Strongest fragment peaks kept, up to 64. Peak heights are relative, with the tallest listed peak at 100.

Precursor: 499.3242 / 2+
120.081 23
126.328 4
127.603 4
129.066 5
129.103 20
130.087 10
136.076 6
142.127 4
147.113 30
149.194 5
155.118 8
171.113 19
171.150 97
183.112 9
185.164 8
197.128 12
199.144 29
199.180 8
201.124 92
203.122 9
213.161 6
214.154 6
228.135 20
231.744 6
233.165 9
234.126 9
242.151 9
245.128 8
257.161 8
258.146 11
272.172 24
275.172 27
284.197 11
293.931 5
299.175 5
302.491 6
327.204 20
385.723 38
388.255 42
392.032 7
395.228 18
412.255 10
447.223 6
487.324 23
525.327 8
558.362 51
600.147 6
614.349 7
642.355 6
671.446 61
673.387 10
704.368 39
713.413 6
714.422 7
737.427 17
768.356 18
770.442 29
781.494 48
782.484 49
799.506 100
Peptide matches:
1. VVQLAVLQK, confident, 99%
Modifications: none | Chemical formula: C46H84N12O12 | Mass error: +0.7 ppm | Bonds covered: 7 of 8 | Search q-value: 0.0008
Labelled peaks: 129.103 -> y1-18, 130.087 -> y1-17, 147.113 -> y1, 171.113 -> int AV, 171.150 -> a2, 185.164 -> int VL-28, 199.144 -> b2, 213.161 -> int VL, 214.154 -> int QL-28, 228.135 -> int VQ, 242.151 -> int QL, 257.161 -> y2-18, 258.146 -> y2-17, 275.172 -> y2, 284.197 -> int LAV, 327.204 -> b3, 388.255 -> y3, 412.255 -> int VQLA, 487.324 -> y4, 558.362 -> y5, 671.446 -> y6, 782.484 -> y7-17, 799.506 -> y7

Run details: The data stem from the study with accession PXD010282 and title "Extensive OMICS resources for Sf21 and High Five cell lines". Organisms in this study: Spodoptera frugiperda and Trichoplusia ni. Experimental condition: strain: High Five; material: cells; extract: tryptic peptides, high pH reversed-phase prefractionated; method: MaxQuant Andromeda peak list, HCD FTMS. Peptides were produced with trypsin as the protease. Fragments with a clear isotope pattern were recalculated as singly charged ions.